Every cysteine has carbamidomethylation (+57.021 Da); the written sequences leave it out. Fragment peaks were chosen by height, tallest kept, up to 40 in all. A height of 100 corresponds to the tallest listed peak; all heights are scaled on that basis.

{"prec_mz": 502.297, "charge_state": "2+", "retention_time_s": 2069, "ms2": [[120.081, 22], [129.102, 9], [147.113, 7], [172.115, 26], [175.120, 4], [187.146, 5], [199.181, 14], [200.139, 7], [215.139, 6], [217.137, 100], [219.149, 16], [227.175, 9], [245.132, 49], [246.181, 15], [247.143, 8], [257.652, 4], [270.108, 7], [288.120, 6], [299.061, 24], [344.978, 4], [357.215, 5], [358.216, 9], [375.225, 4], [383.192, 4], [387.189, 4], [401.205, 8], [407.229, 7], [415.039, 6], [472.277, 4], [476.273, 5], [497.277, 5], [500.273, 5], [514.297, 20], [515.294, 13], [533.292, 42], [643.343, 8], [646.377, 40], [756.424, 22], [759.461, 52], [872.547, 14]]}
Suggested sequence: MLLIGTEVK
Chance of being right: 99%
Elemental formula: C45H82N10O13S
Theoretical neutral mass: 1002.5784 Da
Share of listed intensity explained: 64%
Bonds covered: 8 of 8
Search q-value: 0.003
Observed mass: 1002.579 Da
Stretches of unproven order: none
Annotation:
mz,ion
217.137,a(2)
759.461,y(7)
245.132,b(2)
533.292,y(5)
646.377,y(6)
246.181,y(2)
872.547,y(8)
199.181,int. LL-CO
129.102,y(1)-H2O
358.216,b(3)
227.175,int. LL
401.205,int. IGTE
147.113,y(1)
270.108,int. GTE-H2O
288.120,int. GTE
357.215,y(3)-H2O
476.273,y(4)
387.189,int. GTEV
375.225,y(3)

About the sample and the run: enzyme=trypsin. Run on Q Exactive HF, fragmented with HCD.